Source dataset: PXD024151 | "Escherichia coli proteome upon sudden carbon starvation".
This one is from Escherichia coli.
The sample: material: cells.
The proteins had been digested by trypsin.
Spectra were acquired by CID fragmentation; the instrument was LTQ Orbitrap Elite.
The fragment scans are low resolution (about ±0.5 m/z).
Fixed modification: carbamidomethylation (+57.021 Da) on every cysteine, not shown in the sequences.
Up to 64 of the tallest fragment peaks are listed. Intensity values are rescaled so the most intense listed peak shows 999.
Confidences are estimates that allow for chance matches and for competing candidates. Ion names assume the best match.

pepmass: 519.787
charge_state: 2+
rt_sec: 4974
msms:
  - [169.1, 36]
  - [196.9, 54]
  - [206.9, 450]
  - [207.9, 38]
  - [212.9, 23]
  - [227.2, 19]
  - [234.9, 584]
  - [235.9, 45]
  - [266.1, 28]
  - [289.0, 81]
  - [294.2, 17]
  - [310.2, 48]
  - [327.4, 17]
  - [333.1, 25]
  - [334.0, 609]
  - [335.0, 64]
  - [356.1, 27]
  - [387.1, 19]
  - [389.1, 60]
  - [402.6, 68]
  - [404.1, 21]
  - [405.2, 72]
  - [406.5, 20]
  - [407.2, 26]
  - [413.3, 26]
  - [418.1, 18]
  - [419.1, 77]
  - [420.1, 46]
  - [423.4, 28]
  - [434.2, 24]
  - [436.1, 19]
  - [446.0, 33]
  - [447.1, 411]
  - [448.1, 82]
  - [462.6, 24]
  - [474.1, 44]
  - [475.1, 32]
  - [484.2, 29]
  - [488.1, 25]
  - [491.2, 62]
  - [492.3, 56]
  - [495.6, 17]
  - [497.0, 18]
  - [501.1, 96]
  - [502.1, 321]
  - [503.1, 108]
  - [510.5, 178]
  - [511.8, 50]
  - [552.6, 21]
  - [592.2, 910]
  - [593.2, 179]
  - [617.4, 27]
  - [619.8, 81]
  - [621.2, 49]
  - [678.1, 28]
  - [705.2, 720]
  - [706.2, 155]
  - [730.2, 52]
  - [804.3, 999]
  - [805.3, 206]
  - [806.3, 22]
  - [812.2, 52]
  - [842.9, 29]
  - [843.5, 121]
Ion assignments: a2 206.9, b2 234.9, b3 334.0, y7++ 402.6, a4 419.1, b4 447.1, b4 iso1 448.1, y8++ 484.2, parent-H2O++ 510.5, y5 592.2, y5 iso1 593.2, y6 705.2, y6 iso1 706.2, y7 804.3, y7 iso1 805.3
Putative peptide: AYVLPNSFK - firm, 99%
Modifications: none; Intensity explained: 71%; Bonds covered: 4 of 8; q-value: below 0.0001; From protein: Lipopolysaccharide heptosyltransferase 2 (waaF, P37692); Measured neutral mass: 1037.559 Da; Stretches of unproven order: P5-K9